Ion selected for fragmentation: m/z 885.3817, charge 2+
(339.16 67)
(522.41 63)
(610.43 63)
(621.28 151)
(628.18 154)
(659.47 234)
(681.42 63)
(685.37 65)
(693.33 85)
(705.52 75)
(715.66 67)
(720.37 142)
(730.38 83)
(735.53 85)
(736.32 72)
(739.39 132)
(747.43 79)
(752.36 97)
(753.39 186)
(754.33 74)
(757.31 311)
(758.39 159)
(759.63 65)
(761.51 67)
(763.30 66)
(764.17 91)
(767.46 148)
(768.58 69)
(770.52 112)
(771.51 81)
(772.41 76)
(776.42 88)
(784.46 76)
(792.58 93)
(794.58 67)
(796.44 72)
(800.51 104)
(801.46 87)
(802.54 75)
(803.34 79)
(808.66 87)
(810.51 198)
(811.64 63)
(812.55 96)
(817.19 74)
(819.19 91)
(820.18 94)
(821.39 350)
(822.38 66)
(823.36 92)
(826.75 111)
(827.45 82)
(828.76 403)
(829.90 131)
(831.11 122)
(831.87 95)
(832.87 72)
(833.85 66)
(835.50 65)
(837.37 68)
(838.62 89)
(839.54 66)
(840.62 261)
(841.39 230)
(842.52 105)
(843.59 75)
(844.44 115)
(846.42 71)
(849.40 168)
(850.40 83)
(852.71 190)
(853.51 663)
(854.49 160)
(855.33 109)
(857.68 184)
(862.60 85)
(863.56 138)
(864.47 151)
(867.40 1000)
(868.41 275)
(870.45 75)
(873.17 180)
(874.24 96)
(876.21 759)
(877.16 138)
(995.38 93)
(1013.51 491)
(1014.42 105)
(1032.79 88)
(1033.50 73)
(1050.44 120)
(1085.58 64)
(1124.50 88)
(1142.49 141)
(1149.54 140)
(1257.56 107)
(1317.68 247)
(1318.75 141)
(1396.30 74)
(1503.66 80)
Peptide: HEM[+15.9949]VDEPPVVC[+57.0215]SHFA - 99%
Modified residues: oxidation on M3 and carbamidomethylation on C11; Chemical formula: C76H112N20O25S2; Theoretical neutral mass: 1768.7549 Da; Cleavages seen: 7 of 14; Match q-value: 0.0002; Termini: one end was not made by the enzyme
Peak identities: 621.28 [y5], 628.18 [b5], 720.37 [y6], 739.39 [b6-H2O], 752.36 [y13^2+], 757.31 [b6], 758.39 [b6 iso1], 767.46 [b13^2+], 837.37 [b7-NH3], 876.21 [precursor-H2O^2+], 1013.51 [y9], 1014.42 [y9 iso1], 1033.50 [b9-NH3], 1050.44 [b9], 1124.50 [y10-H2O], 1142.49 [y10], 1149.54 [b10], 1257.56 [y11], 1503.66 [y13]

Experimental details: Synthetic tryptic peptides representing human proteins were made in pools of about 1,000 peptides and measured by LC-MS/MS. Runs differ by peptide pool and by fragmentation method (HCD, CID, ETD, EThCD), to build a spectral library for deep-learning spectrum prediction. Sample details: run type: standard; material: synthetic tryptic peptide pool. The mass spectrometer used was Orbitrap Fusion ETD, with CID as the fragmentation method. MS2 resolution: low (0.5 m/z tolerance). Sample: chemically synthesised peptides.